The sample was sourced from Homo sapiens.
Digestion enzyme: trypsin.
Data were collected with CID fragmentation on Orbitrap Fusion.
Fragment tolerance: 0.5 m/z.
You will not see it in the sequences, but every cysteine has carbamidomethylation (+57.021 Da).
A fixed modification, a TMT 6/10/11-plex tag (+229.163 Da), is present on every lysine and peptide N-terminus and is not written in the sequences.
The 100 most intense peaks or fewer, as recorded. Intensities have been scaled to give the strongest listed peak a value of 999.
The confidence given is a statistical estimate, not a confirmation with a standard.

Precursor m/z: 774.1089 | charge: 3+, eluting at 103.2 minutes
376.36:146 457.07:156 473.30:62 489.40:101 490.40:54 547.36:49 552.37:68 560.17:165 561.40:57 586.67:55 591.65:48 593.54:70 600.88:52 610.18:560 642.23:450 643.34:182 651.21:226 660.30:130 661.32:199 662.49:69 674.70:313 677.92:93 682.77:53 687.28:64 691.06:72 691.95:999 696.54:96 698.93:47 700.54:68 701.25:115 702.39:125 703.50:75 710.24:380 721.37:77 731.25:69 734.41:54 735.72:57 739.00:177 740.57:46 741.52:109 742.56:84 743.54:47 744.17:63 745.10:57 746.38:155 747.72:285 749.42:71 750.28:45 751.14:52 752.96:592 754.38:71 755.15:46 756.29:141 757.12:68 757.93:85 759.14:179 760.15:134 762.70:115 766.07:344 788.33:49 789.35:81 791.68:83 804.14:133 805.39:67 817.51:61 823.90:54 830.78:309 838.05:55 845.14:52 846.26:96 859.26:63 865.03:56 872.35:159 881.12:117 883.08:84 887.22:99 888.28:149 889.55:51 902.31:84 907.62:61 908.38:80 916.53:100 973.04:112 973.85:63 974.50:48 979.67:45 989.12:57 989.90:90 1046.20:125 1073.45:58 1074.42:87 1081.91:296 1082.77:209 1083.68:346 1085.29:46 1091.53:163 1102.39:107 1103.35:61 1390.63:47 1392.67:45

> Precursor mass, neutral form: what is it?
The calculation (m/z − 1.00728) × 3 returns 2319.305 Da.

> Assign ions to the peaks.
376.36,y_1
457.07,b_2
489.40,y_2
560.17,y_3
610.18,b_6²⁺
660.30,y_13³⁺
661.32,y_4
662.49,y_4 iso1
674.70,b_7²⁺
710.24,b_8²⁺
746.38,b_4
766.07,b_9²⁺
789.35,y_5
830.78,b_10²⁺
881.12,b_11²⁺
902.31,y_6
916.53,b_12²⁺
973.04,b_13²⁺
989.90,y_13²⁺
1102.39,y_8

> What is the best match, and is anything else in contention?
LNCEKDEAIQTALK
Probability: 0.99

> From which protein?
RB1-inducible coiled-coil protein 1 (RB1CC1, Q8TDY2), residues 1234 to 1247.